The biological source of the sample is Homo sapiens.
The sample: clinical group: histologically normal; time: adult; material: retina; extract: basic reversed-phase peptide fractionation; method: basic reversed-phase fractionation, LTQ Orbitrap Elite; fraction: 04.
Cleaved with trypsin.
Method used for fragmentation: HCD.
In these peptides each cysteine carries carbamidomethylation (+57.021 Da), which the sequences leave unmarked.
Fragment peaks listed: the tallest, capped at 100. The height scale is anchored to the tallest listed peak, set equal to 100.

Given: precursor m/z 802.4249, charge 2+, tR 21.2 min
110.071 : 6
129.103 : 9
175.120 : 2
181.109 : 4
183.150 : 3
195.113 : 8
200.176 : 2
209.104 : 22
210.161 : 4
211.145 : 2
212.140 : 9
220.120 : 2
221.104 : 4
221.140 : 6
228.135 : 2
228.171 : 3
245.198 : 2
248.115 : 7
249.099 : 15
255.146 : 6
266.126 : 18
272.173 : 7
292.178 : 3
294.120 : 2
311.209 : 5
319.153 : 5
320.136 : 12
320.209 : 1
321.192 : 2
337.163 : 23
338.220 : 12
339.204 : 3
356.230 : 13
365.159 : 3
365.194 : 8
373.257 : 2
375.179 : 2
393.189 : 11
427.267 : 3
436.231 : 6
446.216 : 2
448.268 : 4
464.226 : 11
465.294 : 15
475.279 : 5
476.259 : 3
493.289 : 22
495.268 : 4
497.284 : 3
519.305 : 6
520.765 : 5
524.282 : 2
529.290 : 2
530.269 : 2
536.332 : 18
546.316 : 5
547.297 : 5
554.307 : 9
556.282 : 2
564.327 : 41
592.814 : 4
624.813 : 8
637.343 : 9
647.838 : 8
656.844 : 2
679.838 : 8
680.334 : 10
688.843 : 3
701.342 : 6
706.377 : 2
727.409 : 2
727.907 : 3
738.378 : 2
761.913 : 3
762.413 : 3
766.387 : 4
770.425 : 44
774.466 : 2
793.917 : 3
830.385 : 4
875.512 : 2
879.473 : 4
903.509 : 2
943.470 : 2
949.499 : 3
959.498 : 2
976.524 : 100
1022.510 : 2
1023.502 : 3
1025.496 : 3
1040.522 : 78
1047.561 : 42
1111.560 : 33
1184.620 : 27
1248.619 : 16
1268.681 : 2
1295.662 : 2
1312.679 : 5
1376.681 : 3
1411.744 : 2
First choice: KVQHAPLEM[Oxidation]GPQPR (near certain)
PTMs: oxidation on M9
Elemental formula: C69H114N22O20S
Monoisotopic mass: 1602.8300 Da
Bond coverage: 12 of 13
Protein match: S-arrestin (SAG, P10523)
Protein positions: 180-193
Observed mass: 1602.835 Da
Order not shown by the fragments: P11-Q12
Interpreted peaks:
mz,ion
110.07,imm H
175.12,y(1)
200.18,a(2)
210.16,b(2)-H2O
211.15,b(2)-NH3
228.17,b(2)
255.15,y(2)-NH3
272.17,y(2)
337.16,internal QHA
338.22,b(3)-H2O
339.20,b(3)-NH3
356.23,b(3)
365.19,internal VQH
436.23,internal VQHA
465.29,a(4)
475.28,b(4)-H2O
476.26,b(4)-NH3
493.29,b(4)
497.28,y(4)
520.77,y(9)²⁺
524.28,y(10)-CH4SO²⁺
536.33,a(5)
546.32,b(5)-H2O
547.30,b(5)-NH3
554.31,y(5)
556.28,y(10)²⁺
564.33,b(5)
592.81,y(11)-CH4SO²⁺
624.81,y(11)²⁺
637.34,y(6)-CH4SO
656.84,y(12)-CH4SO²⁺
679.84,y(12)-H2O²⁺
680.33,y(12)-NH3²⁺
688.84,y(12)²⁺
701.34,y(6)
706.38,y(13)-CH4SO²⁺
738.38,y(13)²⁺
766.39,y(7)-CH4SO
770.43,p-CH4SO²⁺
774.47,b(7)
793.92,p-NH3²⁺
830.39,y(7)
875.51,a(8)
879.47,y(8)-CH4SO
903.51,b(8)
943.47,y(8)
976.52,y(9)-CH4SO
1022.51,y(9)-H2O
1023.50,y(9)-NH3
1040.52,y(9)
1047.56,y(10)-CH4SO
1111.56,y(10)
1184.62,y(11)-CH4SO
1248.62,y(11)
1268.68,b(12)-CH4SO
1312.68,y(12)-CH4SO
1376.68,y(12)
1411.74,y(13)-CH4SO